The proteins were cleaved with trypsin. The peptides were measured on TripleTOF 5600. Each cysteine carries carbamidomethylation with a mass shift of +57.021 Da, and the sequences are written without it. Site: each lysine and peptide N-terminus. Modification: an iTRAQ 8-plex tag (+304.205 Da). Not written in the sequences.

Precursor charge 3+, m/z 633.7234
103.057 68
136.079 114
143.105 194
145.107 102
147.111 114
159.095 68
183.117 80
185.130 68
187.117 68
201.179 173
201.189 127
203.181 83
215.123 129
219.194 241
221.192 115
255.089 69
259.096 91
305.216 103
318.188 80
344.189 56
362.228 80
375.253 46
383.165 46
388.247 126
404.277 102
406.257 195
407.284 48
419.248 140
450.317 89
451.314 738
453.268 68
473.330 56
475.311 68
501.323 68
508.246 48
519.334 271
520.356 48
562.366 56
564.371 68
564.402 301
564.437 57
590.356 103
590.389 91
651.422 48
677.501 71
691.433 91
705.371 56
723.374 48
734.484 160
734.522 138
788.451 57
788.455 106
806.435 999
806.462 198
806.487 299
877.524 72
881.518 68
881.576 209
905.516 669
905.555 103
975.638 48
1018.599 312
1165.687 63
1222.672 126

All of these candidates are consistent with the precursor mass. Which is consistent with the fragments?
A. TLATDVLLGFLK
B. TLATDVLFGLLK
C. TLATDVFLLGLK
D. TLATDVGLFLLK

Answer: B

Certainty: strong
Marked peaks:
451.314: y1
564.402: y2
734.522: y4
881.576: y5
406.257: b1
519.334: b2
590.389: b3
691.433: b4
806.462: b5
905.516: b6
1018.599: b7
1165.687: b8
788.451: b5-H2O
877.524: a6